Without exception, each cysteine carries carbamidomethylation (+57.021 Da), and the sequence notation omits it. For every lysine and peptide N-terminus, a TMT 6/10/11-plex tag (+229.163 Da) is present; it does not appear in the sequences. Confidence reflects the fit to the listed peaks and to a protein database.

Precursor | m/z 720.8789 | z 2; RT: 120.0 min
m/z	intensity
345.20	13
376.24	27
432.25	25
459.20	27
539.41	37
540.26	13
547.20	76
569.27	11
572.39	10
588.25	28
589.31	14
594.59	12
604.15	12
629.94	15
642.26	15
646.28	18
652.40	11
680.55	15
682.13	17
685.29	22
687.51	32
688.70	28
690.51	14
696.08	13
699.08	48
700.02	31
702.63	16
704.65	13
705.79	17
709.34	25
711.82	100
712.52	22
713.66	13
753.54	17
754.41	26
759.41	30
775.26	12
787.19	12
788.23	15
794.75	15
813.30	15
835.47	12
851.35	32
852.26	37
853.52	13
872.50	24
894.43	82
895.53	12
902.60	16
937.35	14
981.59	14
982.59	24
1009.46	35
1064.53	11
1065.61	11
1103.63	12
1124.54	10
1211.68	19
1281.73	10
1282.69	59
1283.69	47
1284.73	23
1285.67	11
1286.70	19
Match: SDDVILSSGYR, probability 0.99
Mods: only the fixed ones
Error: -1.8 ppm
Source protein: Acyl-coenzyme A synthetase ACSM3, mitochondrial (Acsm3, Q6SKG1)
Residues: 471-481
Protein's organism: Rattus norvegicus
Measured neutral mass: 1439.743 Da
Order taken from the database: S7-G9, Y10-R11
Peak labels: b2 (432.25), b3 (547.20), y5 (569.27), b4 (646.28), precursor-H2O^2 (711.82), b5 (759.41), b6 (872.50), y8 (894.43), y8 iso1 (895.53), y9 (1009.46), b9 (1103.63), y10 (1124.54)

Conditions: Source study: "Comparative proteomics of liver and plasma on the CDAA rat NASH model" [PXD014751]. Sampled organism(s): Rattus norvegicus. Sample conditions: strain: Han Wistar (RjHan:WI); time: 12 weeks on diet; diet: CDAA and CSAA animals mixed in one TMT plex. Enzymatic digestion was performed using trypsin. Fragmentation by CID; spectra measured on Orbitrap Fusion Lumos. Expect fragment mass errors of up to 0.5 m/z.